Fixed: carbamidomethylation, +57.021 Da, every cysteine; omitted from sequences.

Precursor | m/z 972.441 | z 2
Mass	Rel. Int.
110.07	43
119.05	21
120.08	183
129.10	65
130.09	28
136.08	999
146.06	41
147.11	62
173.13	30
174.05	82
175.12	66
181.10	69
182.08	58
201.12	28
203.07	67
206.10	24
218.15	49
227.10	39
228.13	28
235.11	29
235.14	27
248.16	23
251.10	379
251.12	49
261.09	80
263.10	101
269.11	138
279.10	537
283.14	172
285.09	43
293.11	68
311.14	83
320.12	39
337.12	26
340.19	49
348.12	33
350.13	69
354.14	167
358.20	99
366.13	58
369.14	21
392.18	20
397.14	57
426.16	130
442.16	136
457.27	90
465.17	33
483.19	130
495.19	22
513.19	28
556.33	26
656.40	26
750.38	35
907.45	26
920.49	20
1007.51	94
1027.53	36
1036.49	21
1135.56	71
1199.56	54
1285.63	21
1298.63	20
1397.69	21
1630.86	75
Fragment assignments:
  147.11 y1 +K
  218.15 y2 +A
  907.45 y8
  1036.49 y9 +E
  1199.56 y10 +Y
  1298.63 y11 +V
  354.14 b2 +YW[+3.9949]
  483.19 b3 +E
  129.10 y1-H2O
  130.09 y1-NH3
  201.12 y2-NH3
  1135.56 y10-CH4SO
  1397.69 y12-CH4SO
  465.17 b3-H2O
  392.18 EYV internal
  136.08 immonium Y
Peptide call: YW[+3.9949]EYVYEDSM[+15.9949]NLIAK - 0.75
Measured neutral mass: 1942.867 Da

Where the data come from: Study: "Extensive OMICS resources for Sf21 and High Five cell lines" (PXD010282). Species listed for the study: Spodoptera frugiperda and Trichoplusia ni. Recorded for this sample: strain: Sf21; material: cells; extract: tryptic peptides, high pH reversed-phase prefractionated; method: MaxQuant Andromeda peak list, HCD FTMS. Peptides were produced with trypsin as the protease. Fragment peaks have been charge-reduced to 1+ wherever their charge could be determined.